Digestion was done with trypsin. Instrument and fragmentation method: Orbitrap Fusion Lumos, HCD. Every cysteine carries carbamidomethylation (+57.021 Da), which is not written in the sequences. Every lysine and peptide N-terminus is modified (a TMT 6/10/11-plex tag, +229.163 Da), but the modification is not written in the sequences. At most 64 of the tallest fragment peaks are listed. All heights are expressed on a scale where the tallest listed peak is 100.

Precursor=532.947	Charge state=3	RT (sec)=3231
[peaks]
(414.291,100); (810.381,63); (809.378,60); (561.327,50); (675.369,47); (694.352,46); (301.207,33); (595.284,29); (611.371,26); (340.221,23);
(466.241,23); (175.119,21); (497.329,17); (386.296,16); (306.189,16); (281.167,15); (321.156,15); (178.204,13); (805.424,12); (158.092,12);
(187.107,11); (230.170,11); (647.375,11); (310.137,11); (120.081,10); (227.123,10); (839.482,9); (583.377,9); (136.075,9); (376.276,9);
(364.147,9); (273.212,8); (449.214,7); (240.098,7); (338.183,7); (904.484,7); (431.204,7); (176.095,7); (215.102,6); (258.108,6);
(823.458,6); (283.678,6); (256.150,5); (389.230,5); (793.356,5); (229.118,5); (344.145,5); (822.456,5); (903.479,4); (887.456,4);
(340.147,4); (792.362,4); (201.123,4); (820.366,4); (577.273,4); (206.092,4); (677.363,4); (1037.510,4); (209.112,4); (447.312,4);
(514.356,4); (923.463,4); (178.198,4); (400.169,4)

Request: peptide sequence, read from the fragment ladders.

With a charge of 3+, the precursor at m/z 532.947 amounts to 1595.819 Da as a neutral molecule.

y ladder (C-terminus first), start = water + proton (19.018):
y1 175.119: +156.101 = R
y2 338.183: +163.064 = Y
y3 466.241: +128.058 = Q
y4 595.284: +129.043 = E
y5 694.352: +99.068 = V
y6 809.378: +115.026 = D
Delta (MH+ - last y): 787.45 = a gap of unknown composition

Here is the b series, read from the N-terminus and starting from a proton (1.007):
b1 301.207: +300.200 = A with the terminal +229.16
b2 414.291: +113.084 = L/I
b3 561.327: +147.036 = M(+15.99)
b4 675.369: +114.042 = N
b6 903.479: +228.110 = a gap that could be D + L/I, or E + V, or M + P

The complement of y 809.378 lies 113.09 from b 675.369: L/I

Sequence matched: AIM(ox)NLDVEQYR (theoretical mass 1595.818 Da). Telling L from I takes more than these masses.

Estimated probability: 99%
Matched peaks: 175.119 y1, 338.183 y2, 466.241 y3, 595.284 y4, 694.352 y5, 809.378 y6, 301.207 b1, 414.291 b2, 561.327 b3, 675.369 b4, 903.479 b6, 158.092 y1-NH3, 321.156 y2-NH3, 449.214 y3-NH3, 577.273 y4-H2O, 497.329 b3-CH4SO, 611.371 b4-CH4SO, 839.482 b6-CH4SO, 273.212 a1, 386.296 a2, 647.375 a4, 187.107 internal DV-CO, 201.123 internal LD-CO, 215.102 internal DV, 229.118 internal LD, 240.098 internal EQ-H2O, 258.108 internal EQ, 344.145 internal DVE, 136.075 immonium Y, 230.170 cleaved tag, 810.381 y6 M+1